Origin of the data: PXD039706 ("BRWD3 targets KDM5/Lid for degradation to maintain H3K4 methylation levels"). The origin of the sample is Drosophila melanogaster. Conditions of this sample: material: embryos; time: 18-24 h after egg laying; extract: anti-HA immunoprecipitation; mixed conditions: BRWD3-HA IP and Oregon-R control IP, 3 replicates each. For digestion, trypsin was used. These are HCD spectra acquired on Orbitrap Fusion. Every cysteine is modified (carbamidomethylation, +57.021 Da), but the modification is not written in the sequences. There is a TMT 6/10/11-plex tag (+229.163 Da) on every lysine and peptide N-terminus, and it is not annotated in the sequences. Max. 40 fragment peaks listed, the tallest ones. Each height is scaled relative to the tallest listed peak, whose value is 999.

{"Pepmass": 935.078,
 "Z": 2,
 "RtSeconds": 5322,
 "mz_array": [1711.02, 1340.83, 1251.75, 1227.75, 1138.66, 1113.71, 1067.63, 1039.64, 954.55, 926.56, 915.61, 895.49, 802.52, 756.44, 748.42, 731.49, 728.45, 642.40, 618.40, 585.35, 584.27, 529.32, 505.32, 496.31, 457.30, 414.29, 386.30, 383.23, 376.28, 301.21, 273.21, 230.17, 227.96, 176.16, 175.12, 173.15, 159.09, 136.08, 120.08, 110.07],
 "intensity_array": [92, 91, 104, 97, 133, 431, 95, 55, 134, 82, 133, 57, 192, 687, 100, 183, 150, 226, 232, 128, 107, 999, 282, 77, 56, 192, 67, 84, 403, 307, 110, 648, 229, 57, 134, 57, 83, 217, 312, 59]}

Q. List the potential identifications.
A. ALN(deam)LNPTLALIEK
Assignment confidence: 99%

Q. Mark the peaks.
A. cleaved tag at 230.17; a1 at 273.21; b1 at 301.21; y1 at 376.28; int. PTLA at 383.23; a2 at 386.30; b2 at 414.29; int. PTLAL at 496.31; y2 at 505.32; b3 at 529.32; y3 at 618.40; b4 at 642.40; a5 at 728.45; y4 at 731.49; b5 at 756.44; y5 at 802.52; y6 at 915.61; p-NH3++ at 926.56; b7 at 954.55; a8 at 1039.64; b8 at 1067.63; y8 at 1113.71; b9 at 1138.66; y9 at 1227.75; b10 at 1251.75; y10 at 1340.83

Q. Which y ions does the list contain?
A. y1, y2, y3, y4, y5, y6, y8, y9 and y10.